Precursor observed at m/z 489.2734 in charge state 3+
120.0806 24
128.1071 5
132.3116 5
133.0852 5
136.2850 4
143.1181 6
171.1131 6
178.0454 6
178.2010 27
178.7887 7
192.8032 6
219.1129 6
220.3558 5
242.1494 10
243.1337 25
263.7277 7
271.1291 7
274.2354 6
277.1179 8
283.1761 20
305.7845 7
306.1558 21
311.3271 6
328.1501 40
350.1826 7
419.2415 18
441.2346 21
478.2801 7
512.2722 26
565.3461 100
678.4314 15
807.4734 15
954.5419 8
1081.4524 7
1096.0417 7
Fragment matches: 565.35 [y5], 283.18 [y5(2+)], 678.43 [y6 +I], 807.47 [y7 +E], 954.54 [y8 +F], 271.13 [b2 +[+42.0106]-DL], 328.15 [b3 +G], 441.23 [b4 +L], 512.27 [b5 +A], 243.13 [a2], 143.12 [int(LG-CO)], 171.11 [int(LG)], 219.11 [int(AF)], 242.15 [int(GLA)], 277.12 [int(FE)], 306.16 [int(PAH)], 419.24 [int(IPAH)], 120.08 [imm(F)]
Assignment: [+42.0106]-DLGLAFEIPAHIK
Conf.: 90%
Other contenders: -
Mods: acetylation on the N-terminus; Calculated monoisotopic mass: 1464.7977 Da; Backbone bonds with an ion: 7 of 12; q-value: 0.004; Species: Rattus norvegicus; Neutral mass: 1464.798 Da; Order taken from the database: D1-L2, P9-K13

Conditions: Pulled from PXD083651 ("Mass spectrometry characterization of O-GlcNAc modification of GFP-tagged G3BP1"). Organisms in this study: Homo sapiens and Rattus norvegicus. Adenoviral EGFP-G3BP1 in H9c2 cells, GFP-Trap immunoprecipitation, SDS-PAGE, excised ~79 kDa doublet (bands a-b), in-gel trypsin digestion, C18 desalting; nanoLC on Orbitrap Fusion Lumos, data-dependent HCD-triggered EThcD (HexNAc oxonium ion triggered). Conditions of this sample: strain: H9c2; material: cardiomyoblast cells, GFP-Trap eluate gel band; genotype: overexpression of human EGFP-G3BP1 (adenovirus); dose: MOI 50; time: 24 h after transduction; medium: DMEM with 10% fetal bovine serum; extract: GFP-Trap pull-down, in-gel trypsin digest; fraction: gel bands a-b (~79 kDa doublet). The proteins had been digested by trypsin. These are HCD spectra acquired on Orbitrap Fusion Lumos.